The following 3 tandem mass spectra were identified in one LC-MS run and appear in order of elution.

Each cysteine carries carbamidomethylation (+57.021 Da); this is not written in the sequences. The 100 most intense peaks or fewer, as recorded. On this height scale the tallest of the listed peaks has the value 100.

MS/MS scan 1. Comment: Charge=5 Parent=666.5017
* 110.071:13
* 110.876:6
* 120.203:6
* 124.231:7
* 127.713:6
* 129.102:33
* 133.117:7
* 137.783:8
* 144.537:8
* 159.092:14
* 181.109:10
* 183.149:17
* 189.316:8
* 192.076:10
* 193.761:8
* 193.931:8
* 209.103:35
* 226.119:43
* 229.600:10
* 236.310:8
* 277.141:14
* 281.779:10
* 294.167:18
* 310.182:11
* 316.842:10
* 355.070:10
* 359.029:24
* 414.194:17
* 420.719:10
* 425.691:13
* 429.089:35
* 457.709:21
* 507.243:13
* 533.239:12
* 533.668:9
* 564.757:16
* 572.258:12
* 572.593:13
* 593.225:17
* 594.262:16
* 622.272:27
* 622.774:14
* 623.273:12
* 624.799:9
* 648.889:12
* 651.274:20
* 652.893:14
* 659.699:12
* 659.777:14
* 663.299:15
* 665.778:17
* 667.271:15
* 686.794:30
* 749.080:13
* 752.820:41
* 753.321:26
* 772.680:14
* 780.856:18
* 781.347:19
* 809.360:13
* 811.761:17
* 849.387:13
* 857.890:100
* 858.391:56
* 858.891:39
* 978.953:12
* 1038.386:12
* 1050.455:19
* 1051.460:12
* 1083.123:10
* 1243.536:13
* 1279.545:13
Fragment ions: y6^2 425.691, y8 +AE 1050.455, y9^2 +H 594.262, y10^2 +M 659.777, y11^2 +W 752.820, y12^2 +I 809.360, y13^2 +P 857.890, y13^3 572.258, y15^2 +NK 978.953, y18^3 +DDE 772.680, b2 +AH 209.103, b7^2 414.194, b8^2 +S 457.709, b9^2 +V 507.243, b10^2 +D 564.757, b11 +D 1243.536, b11^2 622.272, b12^2 +E 686.794, y1-18 129.102, y10-17^2 651.274, a2 181.109, imm. H 110.071, imm. W 159.092, y13^3 M+1 572.593, b11^2 M+1 622.774, b11^2 M+2 623.273, y11^2 M+1 753.321, y13^2 M+1 858.391, y13^2 M+2 858.891, y8 M+1 1051.460
Match: AHEREFGSVDDENKPIWMHAEEREECK [99%]
Calculated mass: 3327.4673 Da; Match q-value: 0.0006

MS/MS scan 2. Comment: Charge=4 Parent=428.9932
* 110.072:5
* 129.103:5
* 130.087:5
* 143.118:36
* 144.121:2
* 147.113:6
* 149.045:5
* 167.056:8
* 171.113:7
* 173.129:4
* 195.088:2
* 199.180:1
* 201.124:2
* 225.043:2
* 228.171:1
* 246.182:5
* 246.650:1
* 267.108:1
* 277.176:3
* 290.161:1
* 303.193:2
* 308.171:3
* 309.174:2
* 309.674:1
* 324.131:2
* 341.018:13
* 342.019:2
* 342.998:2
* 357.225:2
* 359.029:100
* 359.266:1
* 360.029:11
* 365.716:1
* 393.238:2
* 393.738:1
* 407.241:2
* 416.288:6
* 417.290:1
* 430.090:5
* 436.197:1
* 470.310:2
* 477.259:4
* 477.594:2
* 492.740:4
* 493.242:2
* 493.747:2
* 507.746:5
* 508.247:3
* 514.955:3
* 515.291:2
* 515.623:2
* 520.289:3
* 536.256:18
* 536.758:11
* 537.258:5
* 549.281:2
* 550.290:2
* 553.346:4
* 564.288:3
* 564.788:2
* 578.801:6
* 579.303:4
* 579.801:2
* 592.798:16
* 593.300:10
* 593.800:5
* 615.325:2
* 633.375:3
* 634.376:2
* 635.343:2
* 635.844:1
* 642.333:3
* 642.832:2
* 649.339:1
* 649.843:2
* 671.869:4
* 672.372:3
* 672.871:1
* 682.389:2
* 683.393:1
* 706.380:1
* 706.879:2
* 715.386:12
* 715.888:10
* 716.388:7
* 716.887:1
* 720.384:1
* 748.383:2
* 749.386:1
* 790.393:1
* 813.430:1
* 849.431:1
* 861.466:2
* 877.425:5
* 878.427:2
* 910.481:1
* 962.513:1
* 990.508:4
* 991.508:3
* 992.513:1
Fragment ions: y1 +K 147.113, y2 +V 246.182, y3 +I 359.266, y4 +G 416.288, y5 +H 553.346, y5^2 277.176, y6 +E 682.389, y7 +M 813.430, y8 +P 910.481, y10^2 +RY 615.325, y11^2 +I 671.869, y12^2 +S 715.386, y12^3 477.259, y13^3 +L 514.955, b2 +GL 171.113, b11^2 649.339, y1-18 129.103, y1-17 130.087, y2-18 228.171, y12-18^2 706.380, y12-17^2 706.879, b7-18^2 393.238, a2 143.118, int HGI 308.171, int EHG 324.131, int SIR 357.225, int HGIV 407.241, int LSIR 470.310, int SIRY 520.289, imm. H 110.072, a2 M+1 144.121, b7-18^2 M+1 393.738, y4 M+1 417.290, y12^3 M+1 477.594, y13^3 M+1 515.291, y13^3 M+2 515.623, b11^2 M+1 649.843, y11^2 M+1 672.372, y11^2 M+2 672.871, y6 M+1 683.393, y12^2 M+1 715.888, y12^2 M+2 716.388, y12^2 M+3 716.887
Match: GLLSIRYPMEHGIVK [99%]
Calculated mass: 1711.9443 Da; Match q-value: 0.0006

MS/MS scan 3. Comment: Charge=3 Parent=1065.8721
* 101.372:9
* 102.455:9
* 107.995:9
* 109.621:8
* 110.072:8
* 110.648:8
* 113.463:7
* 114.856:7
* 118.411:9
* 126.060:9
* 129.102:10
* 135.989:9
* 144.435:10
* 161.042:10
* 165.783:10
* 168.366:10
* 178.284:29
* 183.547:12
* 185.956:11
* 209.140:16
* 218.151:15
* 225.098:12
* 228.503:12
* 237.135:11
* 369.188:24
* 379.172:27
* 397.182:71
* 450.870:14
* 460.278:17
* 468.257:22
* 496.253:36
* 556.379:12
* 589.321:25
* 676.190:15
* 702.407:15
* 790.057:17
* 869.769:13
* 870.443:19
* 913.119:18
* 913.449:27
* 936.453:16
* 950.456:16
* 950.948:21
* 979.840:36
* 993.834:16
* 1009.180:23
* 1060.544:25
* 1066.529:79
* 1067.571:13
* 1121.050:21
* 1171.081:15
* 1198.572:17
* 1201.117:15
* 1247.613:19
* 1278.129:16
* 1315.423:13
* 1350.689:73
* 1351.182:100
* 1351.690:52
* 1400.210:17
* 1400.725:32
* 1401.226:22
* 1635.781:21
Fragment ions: y2 +AK 218.151, y4 +LE 460.278, y5 +E 589.321, y6 +L 702.407, y21^2 1201.117, y24^2 +GEI 1350.689, y25^2 +V 1400.210, b4 397.182, b5 +V 496.253, b23^2 1247.613, y1-18 129.102, b4-18 379.172, a4 369.188, a5 468.257, imm. H 110.072, y24^2 M+1 1351.182, y24^2 M+2 1351.690
Match: ATSHVGEIEQELALARDGHDQHVLELEAK [90%]
Calculated mass: 3194.5956 Da; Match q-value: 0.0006

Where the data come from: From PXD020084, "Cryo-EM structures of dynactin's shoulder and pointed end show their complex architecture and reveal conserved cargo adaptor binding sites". Origin (species): Homo sapiens. Structural study of the dynactin complex combining cryo-EM with crosslinking mass spectrometry to build models of the shoulder and pointed end. Purified dynactin was crosslinked with BS3, digested, and crosslinked peptides were enriched by strong cation exchange and size exclusion chromatography fractionation before LC-MS/MS; crosslinks support subunit assignment. The sample: run type: fraction series; material: purified dynactin complex from brain; treatment: BS3 crosslinking; dose: 1.5 mM BS3; time: 2 hours crosslinking at 4 °C; extract: strong cation exchange crosslink enrichment; fraction: SCX fractions 24-27. Cleavage enzyme: trypsin. Spectra from Orbitrap Fusion Lumos.